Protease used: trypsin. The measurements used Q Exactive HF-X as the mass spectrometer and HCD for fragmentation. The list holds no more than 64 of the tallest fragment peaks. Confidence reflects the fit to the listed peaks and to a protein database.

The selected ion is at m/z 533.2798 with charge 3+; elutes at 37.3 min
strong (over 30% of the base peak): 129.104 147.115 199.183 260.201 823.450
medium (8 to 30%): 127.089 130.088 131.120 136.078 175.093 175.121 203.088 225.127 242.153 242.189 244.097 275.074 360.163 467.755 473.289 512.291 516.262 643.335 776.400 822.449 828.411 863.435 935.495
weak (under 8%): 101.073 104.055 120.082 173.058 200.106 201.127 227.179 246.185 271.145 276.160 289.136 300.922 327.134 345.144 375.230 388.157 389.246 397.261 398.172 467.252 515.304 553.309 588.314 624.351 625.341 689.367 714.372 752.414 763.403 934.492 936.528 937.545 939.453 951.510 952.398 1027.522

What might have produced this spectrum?
1. IIDGATAQNAMN[Deamidated]HIK - 0.99

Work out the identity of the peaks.
imm. Q at 101.073, imm. M at 104.055, y1-H2O at 129.104, y1-NH3 at 130.088, y1 at 147.115, a2 at 199.183, b2 at 227.179, y2-H2O at 242.189, internal-DGA at 244.097, y2 at 260.201, internal-DGAT at 345.144, y3 at 397.261, y4 at 512.291, b6-H2O at 553.309, b7-H2O at 624.351, y5 at 643.335, y6 at 714.372, y7 at 828.411, y8-NH3 at 939.453, y9 at 1027.522

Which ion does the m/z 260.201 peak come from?
The ion y2 gives the peak at m/z 260.201; it corresponds to the last 2 residues (IK), charge 1+.

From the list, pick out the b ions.
b2.

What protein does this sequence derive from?
Dihydrolipoamide acetyltransferase component of pyruvate dehydrogenase complex (pdhC, A0A2X0S2Z0, Brochothrix thermosphacta), residues 412 to 426 (not unique: other genes encoding it, 1).